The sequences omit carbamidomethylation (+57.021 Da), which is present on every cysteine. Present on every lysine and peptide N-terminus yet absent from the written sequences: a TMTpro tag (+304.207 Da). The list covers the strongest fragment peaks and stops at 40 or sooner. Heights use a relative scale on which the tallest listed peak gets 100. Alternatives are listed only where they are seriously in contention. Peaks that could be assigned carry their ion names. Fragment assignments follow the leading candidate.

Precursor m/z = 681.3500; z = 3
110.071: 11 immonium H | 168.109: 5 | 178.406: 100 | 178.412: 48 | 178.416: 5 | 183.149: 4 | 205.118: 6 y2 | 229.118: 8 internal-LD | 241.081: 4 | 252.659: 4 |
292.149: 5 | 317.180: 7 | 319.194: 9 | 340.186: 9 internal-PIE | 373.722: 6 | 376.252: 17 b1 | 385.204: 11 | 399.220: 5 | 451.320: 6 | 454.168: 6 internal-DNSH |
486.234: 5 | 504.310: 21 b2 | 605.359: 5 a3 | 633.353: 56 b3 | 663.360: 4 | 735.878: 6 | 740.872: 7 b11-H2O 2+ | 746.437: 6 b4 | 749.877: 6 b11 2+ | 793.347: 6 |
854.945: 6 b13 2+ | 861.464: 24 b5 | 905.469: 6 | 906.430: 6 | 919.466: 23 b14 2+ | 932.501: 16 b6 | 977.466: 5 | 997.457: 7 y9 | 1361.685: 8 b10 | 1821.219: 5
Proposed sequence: AQELDALDNSHPIEVS, almost certain, 99%
Formula: C81[13C]7H141N21[15N]2O32; Mass error: -0.3 ppm; Measured neutral mass: 2041.028 Da; Peptide ends: one end was not made by the enzyme; Order not fixed by the main ion series: D8-S10, P12-I13, V15-S16

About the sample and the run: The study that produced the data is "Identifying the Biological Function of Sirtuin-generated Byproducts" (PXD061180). The sample was sourced from Homo sapiens. Digested with trypsin. Peptides were fragmented with HCD and the spectra were recorded on Orbitrap Fusion Lumos.